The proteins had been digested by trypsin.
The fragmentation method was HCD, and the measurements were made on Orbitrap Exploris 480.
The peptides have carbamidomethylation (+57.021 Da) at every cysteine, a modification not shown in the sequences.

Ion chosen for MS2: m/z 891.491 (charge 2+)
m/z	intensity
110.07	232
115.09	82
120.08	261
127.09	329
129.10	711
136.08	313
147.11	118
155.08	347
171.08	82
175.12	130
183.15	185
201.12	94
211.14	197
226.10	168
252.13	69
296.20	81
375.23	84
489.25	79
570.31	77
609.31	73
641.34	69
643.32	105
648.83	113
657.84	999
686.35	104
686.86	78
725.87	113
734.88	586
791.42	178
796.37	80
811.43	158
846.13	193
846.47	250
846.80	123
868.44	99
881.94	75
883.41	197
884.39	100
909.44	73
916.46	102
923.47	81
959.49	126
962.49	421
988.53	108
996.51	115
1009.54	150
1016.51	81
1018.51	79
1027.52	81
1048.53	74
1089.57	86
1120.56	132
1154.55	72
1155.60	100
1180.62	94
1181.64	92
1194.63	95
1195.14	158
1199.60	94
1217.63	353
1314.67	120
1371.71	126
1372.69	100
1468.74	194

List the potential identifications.
  ISLPGPPGTPEVFDISR	90%

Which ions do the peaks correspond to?
imm. F	120.08
internal PG-CO	127.09
internal PG	155.08
y1+	175.12
internal LP-CO	183.15
b2+	201.12
internal LP	211.14
internal PGP	252.13
b3-H2O+	296.20
y3+	375.23
y11++	609.31
y12-H2O++	648.83
y12++	657.84
y13++	686.35
y14-H2O++	725.87
y14++	734.88
y15++	791.42
y8+	962.49
y10+	1120.56
y11-H2O+	1199.60
y11+	1217.63
y12+	1314.67
y13+	1371.71
y14+	1468.74

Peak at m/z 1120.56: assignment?
m/z 1120.56 = y10+; the last 10 residues (GTPEVFDISR), charge 1+.

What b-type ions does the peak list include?
b2.

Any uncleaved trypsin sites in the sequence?
Missed cleavages: none.